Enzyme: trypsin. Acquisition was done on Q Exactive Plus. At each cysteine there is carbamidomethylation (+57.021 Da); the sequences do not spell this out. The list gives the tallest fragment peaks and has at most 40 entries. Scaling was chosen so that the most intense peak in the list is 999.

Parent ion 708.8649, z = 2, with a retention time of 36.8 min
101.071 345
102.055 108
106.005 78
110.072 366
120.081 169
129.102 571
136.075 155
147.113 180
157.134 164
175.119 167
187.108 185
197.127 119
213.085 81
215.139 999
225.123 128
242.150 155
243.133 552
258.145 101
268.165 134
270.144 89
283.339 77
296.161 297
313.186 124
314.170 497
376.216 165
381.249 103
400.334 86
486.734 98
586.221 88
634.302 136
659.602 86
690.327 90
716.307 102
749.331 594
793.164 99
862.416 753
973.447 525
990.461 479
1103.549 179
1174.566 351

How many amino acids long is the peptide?
It contains 12 residues.

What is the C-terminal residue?
Lysine (K)

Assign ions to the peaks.
a2 215.139
y7 862.416
y6 749.331
y1-H2O 129.102
b2 243.133
y8-NH3 973.447
b3 314.170
y8 990.461
Imm-Q 101.071
b3-H2O 296.161
y1 147.113
y9 1103.549
y3 376.216
internal LQ 242.150
y5 634.302
b2-H2O 225.123
internal ALQ 313.186
a1 102.055
y2-NH3 258.145
y8-H2O²⁺ 486.734

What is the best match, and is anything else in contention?
ELALQIDEETQK
How sure: 0.99